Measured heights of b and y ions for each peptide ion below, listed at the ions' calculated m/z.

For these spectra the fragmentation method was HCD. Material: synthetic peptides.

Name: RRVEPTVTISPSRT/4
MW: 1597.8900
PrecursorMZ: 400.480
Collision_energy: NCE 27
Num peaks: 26
120.066 7 y1
157.108 3 b2²⁺
230.629 225 y4²⁺
247.145 5 b6³⁺
271.164 33 b4²⁺
274.145 91 y5²⁺
276.167 8 y2
313.210 5 b2
313.851 17 b8³⁺
319.690 5 b5²⁺
363.199 114 y3
370.214 138 b6²⁺
380.556 47 b10³⁺
381.211 12 y7²⁺
412.278 4 b3
419.748 284 b7²⁺
460.251 720 y4
470.272 999 b8²⁺
526.814 304 b9²⁺
541.320 17 b4
547.283 426 y5
570.330 62 b10²⁺
660.367 52 y6
761.415 7 y7
838.489 10 b7
939.537 6 b8

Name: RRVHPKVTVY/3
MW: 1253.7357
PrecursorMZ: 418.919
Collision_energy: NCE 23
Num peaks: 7
182.081 483 y1
275.172 45 b4²⁺
281.150 84 y2
387.746 53 b6²⁺
437.280 246 b7²⁺
487.804 257 b8²⁺
537.338 999 b9²⁺

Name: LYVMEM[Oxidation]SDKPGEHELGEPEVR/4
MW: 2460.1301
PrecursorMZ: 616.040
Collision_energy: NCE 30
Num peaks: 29
175.119 143 y1
250.645 34 y4²⁺
274.187 339 y2
277.155 571 b2
376.223 68 b3
492.920 32 y13³⁺
500.283 383 y4
531.262 57 y14³⁺
533.270 158 y9²⁺
560.273 38 y15³⁺
597.791 43 y10²⁺
609.284 79 y16³⁺
652.299 213 y17³⁺
674.828 310 y12²⁺
686.347 451 y6
695.979 663 y18³⁺
729.002 999 y19³⁺
729.991 121 b19³⁺
738.876 245 y13²⁺
783.342 330 b6
783.356 330 y20³⁺
796.389 102 y14²⁺
799.431 283 y7
839.905 292 y15²⁺
913.423 157 y16²⁺
928.473 155 y8
977.944 163 y17²⁺
1043.464 96 y18²⁺
1348.649 69 y12

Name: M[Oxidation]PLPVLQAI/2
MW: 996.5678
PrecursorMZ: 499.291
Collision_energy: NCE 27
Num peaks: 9
132.102 757 y1
203.139 568 y2
245.095 123 b2
358.180 247 b3
455.232 68 b4
554.301 999 b5
667.385 633 b6
795.443 513 b7
866.480 279 b8

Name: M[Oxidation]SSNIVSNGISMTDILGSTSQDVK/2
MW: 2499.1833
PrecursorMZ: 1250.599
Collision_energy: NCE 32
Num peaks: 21
147.113 111 y1
235.075 303 b2
246.181 205 y2
322.107 109 b3
361.208 147 y3
436.150 432 b4
489.267 81 y4
549.234 999 b5
576.299 247 y5
648.302 281 b6
677.346 230 y6
764.378 231 y7
821.400 881 y8
906.399 100 b9
934.484 490 y9
1047.568 201 y10
1162.595 143 y11
1263.643 160 y12
1481.715 359 y14
1651.821 112 y16
1852.896 156 y18

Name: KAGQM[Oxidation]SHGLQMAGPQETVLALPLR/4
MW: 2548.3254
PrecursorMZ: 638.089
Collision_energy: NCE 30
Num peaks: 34
175.119 81 y1
193.132 14 y3²⁺
200.139 13 b2
249.674 12 y4²⁺
288.203 11 y2
341.734 40 y6²⁺
385.256 317 y3
407.187 19 b8²⁺
419.534 23 b12³⁺
438.541 18 b13³⁺
463.729 28 b9²⁺
498.340 329 y4
513.578 59 b15³⁺
527.759 142 b10²⁺
556.592 111 b16³⁺
569.377 672 y5
590.275 92 b17³⁺
593.279 134 b11²⁺
623.298 18 b18³⁺
628.797 335 b12²⁺
657.308 662 b13²⁺
682.461 999 y6
705.834 54 b14²⁺
756.346 38 b7
769.864 316 b15²⁺
781.529 147 y7
834.385 207 b16²⁺
882.577 58 y8
884.909 157 b17²⁺
926.451 49 b9
934.443 62 b18²⁺
1011.620 37 y9
1256.587 25 b12
1313.609 31 b13

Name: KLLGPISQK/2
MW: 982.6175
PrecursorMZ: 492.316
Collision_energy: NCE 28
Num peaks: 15
147.113 87 y1
242.186 120 b2
275.171 35 y2
355.270 101 b3
362.203 135 y3
412.292 39 b4
475.287 24 y4
509.345 16 b5
572.340 157 y5
622.429 67 b6
629.362 474 y6
709.461 50 b7
742.446 999 y7
837.519 100 b8
855.530 552 y8

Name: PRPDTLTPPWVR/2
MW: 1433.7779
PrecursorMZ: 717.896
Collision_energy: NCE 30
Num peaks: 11
175.119 477 y1
254.161 754 b2
466.241 654 b4
654.372 192 y5
755.420 50 y6
781.420 238 b7
868.504 54 y7
969.552 647 y8
1161.605 58 b10
1181.631 999 y10
1260.674 176 b11

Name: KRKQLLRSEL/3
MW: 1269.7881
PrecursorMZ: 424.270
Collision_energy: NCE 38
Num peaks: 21
132.102 230 y1
143.105 17 b2²⁺
207.153 188 b3²⁺
271.182 45 b4²⁺
285.203 312 b2
327.724 28 b5²⁺
348.177 27 y3
384.266 22 b6²⁺
413.298 160 b3
462.317 43 b7²⁺
504.278 626 y4
505.833 47 b8²⁺
541.357 86 b4
570.354 109 b9²⁺
571.854 229 y9²⁺
617.362 999 y5
654.441 21 b5
730.446 474 y6
767.525 40 b6
858.504 75 y7
986.599 26 y8

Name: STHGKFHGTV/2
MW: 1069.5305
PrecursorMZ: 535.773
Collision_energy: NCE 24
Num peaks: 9
110.071 41 H immonium
326.146 142 b3
398.198 134 b7²⁺
426.709 160 b8²⁺
441.733 999 y8²⁺
477.233 514 b9²⁺
492.257 98 y9²⁺
745.399 347 y7
795.390 129 b7

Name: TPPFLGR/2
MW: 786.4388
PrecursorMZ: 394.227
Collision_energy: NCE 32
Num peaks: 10
175.119 51 y1
199.108 102 b2
232.140 23 y2
295.176 196 y5²⁺
296.160 6 b3
343.703 356 y6²⁺
345.224 74 y3
492.293 144 y4
589.346 999 y5
686.398 27 y6